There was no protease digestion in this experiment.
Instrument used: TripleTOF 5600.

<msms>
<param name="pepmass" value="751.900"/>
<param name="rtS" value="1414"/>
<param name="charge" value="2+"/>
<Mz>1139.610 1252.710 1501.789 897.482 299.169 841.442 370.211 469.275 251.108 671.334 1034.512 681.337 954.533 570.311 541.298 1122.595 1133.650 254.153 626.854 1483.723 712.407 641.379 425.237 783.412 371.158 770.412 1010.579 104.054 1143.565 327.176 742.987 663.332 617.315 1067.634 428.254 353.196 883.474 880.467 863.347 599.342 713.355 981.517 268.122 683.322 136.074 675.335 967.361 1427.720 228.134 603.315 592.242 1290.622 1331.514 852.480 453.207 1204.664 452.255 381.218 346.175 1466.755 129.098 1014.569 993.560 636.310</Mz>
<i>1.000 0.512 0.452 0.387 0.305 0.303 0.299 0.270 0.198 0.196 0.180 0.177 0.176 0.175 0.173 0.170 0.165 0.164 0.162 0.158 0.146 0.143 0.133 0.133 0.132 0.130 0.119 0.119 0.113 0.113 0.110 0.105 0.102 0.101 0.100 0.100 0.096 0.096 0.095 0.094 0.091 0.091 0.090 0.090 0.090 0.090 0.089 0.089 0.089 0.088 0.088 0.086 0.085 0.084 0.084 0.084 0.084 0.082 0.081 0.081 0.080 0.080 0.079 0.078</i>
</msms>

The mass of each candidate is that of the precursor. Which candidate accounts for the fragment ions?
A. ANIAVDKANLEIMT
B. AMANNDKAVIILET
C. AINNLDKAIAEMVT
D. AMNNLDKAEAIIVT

Select A (ANIAVDKANLEIMT).

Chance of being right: 99%
Peak labels:
1139.610,b11
1252.710,b12
897.482,b9
299.169,b3
370.211,b4
469.275,b5
251.108,y2
1034.512,y9
570.311,b11++
1122.595,b11-NH3
626.854,b12++
712.407,b7
783.412,b8
1010.579,b10
104.054,imm M
353.196,b4-NH3
880.467,b9-NH3
228.134,internal-NI
1204.664,y11
452.255,b5-NH3
346.175,y3-H2O
993.560,b10-NH3